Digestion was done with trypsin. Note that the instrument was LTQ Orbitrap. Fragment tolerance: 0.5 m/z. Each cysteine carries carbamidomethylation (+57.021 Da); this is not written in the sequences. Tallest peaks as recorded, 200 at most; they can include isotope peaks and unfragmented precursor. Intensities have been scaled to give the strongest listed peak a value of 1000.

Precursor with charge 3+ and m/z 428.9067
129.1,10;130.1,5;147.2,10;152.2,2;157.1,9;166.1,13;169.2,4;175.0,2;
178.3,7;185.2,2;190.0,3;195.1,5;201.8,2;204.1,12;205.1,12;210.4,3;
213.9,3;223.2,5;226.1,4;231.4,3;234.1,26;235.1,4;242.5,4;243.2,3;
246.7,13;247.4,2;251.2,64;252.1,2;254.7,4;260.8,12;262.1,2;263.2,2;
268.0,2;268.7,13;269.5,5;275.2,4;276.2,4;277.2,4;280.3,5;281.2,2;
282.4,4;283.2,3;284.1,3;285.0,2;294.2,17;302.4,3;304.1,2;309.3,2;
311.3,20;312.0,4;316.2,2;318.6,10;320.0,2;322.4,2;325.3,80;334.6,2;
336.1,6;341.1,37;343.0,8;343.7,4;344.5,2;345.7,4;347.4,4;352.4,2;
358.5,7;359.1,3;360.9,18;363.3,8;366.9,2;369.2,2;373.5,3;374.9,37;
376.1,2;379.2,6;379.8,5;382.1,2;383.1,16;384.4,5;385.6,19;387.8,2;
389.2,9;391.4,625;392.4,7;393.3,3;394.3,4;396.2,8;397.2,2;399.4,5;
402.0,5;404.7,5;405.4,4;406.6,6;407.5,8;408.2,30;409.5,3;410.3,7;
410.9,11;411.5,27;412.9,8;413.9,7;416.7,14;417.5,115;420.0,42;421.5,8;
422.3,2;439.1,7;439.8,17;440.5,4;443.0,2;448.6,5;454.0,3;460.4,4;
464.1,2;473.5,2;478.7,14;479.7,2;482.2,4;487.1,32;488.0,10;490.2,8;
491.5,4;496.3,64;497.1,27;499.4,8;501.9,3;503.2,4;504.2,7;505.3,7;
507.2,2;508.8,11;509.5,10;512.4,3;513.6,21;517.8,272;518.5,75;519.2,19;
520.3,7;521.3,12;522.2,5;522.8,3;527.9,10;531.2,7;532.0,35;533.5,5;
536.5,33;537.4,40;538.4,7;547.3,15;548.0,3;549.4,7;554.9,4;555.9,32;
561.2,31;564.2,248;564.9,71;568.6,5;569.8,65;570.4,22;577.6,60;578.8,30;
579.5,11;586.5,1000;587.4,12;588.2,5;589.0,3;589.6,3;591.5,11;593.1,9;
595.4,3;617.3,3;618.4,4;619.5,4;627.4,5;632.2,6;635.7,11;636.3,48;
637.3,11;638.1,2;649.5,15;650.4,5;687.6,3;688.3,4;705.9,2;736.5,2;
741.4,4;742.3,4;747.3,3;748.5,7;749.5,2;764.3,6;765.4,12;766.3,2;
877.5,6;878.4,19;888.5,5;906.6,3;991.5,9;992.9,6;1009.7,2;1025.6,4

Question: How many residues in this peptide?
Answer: A total of 10 residues.

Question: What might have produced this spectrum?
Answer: IHRLEVENFK
Match confidence: 99%

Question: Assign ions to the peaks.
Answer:
| m/z | ion |
|---|---|
| 408.2 | y3 |
| 537.4 | y4 |
| 636.3 | y5 |
| 517.8 | y8(2+) |
| 586.5 | y9(2+) |
| 391.4 | y9(3+) |
| 251.2 | b2 |
| 325.3 | b5(2+) |
| 496.3 | b8(2+) |
| 569.8 | b9(2+) |
| 538.4 | y4 isotope |
| 637.3 | y5 isotope |

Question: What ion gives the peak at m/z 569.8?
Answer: Ion: b9(2+). m/z: 569.8. Corresponds to the first 9 residues (IHRLEVENF), charge 2+.

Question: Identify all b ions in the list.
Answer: b2, b5, b8 and b9.

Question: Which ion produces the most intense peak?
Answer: The peak at m/z 586.5 is y9(2+): the last 9 residues (HRLEVENFK), charge 2+.

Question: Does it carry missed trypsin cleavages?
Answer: 1, namely after R3.